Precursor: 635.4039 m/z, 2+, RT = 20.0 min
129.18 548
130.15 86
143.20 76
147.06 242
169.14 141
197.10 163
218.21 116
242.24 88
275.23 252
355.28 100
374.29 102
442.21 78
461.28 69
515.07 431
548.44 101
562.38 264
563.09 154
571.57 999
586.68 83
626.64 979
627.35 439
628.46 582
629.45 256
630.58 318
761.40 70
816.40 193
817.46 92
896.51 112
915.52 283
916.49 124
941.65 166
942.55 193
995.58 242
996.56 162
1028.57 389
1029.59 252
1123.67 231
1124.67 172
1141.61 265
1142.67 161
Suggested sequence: KLLVQRASVGAK (confident)
Elemental formula: C56H104N18O15; Explained intensity: 73%; Bonds covered: 9 of 11; Protein: Splicing factor U2AF 65 kDa subunit (U2af2, P26369); Species: Mus musculus; Neutral mass: 1268.793 Da
Peak identities: y1-H2O or y3-H2O++ at 129.18 | y1 at 147.06 | y2 at 218.21 | b2 at 242.24 | y3 at 275.23 | b3 at 355.28 | y4 at 374.29 | y5 at 461.28 | y10++ at 515.07 | b11++ or y11-H2O++ at 562.38 | y11++ at 571.57 | precursor-H2O++ at 626.64 | precursor-NH3++ at 627.35 | y8 at 816.40 | y8 isotope at 817.46 | b8 at 896.51 | y9 at 915.52 | y9 isotope at 916.49 | b9 at 995.58 | b9 isotope at 996.56 | y10 at 1028.57 | y10 isotope at 1029.59 | b11 at 1123.67 | y11 at 1141.61 | y11 isotope at 1142.67

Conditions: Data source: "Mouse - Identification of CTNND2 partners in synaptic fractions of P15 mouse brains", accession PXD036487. This one is from Mus musculus. Conditions of this sample: strain: Swiss; material: brain synaptic membrane fraction; time: postnatal day 15. The digestion used trypsin. The instrument was Orbitrap Fusion, and the fragmentation method was HCD. Low-resolution MS/MS; allow 0.5 m/z on fragment masses.